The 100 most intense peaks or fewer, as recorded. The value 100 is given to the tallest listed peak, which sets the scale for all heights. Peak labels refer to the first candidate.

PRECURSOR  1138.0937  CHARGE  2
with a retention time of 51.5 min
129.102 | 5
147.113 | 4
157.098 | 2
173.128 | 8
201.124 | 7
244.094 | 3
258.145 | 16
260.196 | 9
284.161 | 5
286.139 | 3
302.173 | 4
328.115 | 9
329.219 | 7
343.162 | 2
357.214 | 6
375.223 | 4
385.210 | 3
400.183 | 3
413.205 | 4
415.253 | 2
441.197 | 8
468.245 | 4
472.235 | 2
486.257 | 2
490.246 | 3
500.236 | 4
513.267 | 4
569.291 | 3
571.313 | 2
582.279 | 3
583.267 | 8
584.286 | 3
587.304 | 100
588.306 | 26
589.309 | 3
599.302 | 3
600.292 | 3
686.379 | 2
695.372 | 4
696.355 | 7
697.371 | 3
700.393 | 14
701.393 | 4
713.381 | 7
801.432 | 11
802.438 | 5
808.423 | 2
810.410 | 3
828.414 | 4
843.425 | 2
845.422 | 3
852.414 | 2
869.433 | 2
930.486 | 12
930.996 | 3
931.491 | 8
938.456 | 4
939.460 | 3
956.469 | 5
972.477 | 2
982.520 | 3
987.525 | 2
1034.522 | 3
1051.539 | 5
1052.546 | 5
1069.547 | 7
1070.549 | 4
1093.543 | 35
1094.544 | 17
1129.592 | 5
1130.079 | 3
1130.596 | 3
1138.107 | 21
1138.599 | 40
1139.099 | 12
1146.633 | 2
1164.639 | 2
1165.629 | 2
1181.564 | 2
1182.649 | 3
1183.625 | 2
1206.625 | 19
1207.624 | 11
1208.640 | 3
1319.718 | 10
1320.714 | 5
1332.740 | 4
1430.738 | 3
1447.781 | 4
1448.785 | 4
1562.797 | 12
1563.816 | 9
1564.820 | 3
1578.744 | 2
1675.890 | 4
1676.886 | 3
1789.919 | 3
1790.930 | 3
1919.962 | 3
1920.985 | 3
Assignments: 147.113 y1; 260.196 y2; 375.223 y3; 490.246 y4; 587.304 y5; 700.393 y6; 801.432 y7; 930.486 y8; 1093.543 y9; 1206.625 y10; 1319.718 y11; 1447.781 y12; 1562.797 y13; 1675.890 y14; 1789.919 y15; 201.124 b2; 258.145 b3; 357.214 b4; 486.257 b5; 600.292 b6; 713.381 b7; 828.414 b8; 956.469 b9; 1069.547 b10; 1182.649 b11; 129.102 y1-H2O; 472.235 y4-H2O; 569.291 y5-H2O; 1430.738 y12-NH3; 468.245 b5-H2O; 582.279 b6-H2O; 583.267 b6-NH3; 695.372 b7-H2O; 696.355 b7-NH3; 810.410 b8-H2O; 938.456 b9-H2O; 1051.539 b10-H2O; 1164.639 b11-H2O; 1165.629 b11-NH3; 173.128 a2; 329.219 a4; 1129.592 p-NH3 2+; 157.098 VG internal; 244.094 EN internal; 286.139 GVE internal; 328.115 PDD internal; 343.162 VEN internal; 385.210 VGVE internal; 400.183 GVEN internal; 441.197 IPDD internal; 588.306 y5 M+1; 589.309 y5 M+2; 701.393 y6 M+1; 802.438 y7 M+1; 931.491 y8 M+1; 939.460 b9-H2O M+1; 1052.546 b10-H2O M+1; 1070.549 b10 M+1; 1094.544 y9 M+1; 1207.624 y10 M+1; 1320.714 y11 M+1; 1448.785 y12 M+1; 1676.886 y14 M+1; 1790.930 y15 M+1
Best match: TVGVENLDQLIYETIPDDIK [0.99]
Modifications: none; Explained intensity: 75%; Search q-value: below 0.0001; From protein: Glycine dehydrogenase (decarboxylating) (gcvP, F0RED0); Protein positions: 24-43; Measured neutral mass: 2274.173 Da; Order taken from the database: T1-V2

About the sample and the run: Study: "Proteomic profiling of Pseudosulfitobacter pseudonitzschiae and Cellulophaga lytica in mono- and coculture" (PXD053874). The study's record names Cellulophaga lytica and Pseudosulfitobacter pseudonitzschiae. Conditions of this sample: material: cells from agar colonies; medium: RMAR agar (1.2% agar). The digest was prepared with trypsin. These are HCD spectra acquired on Orbitrap Exploris 480.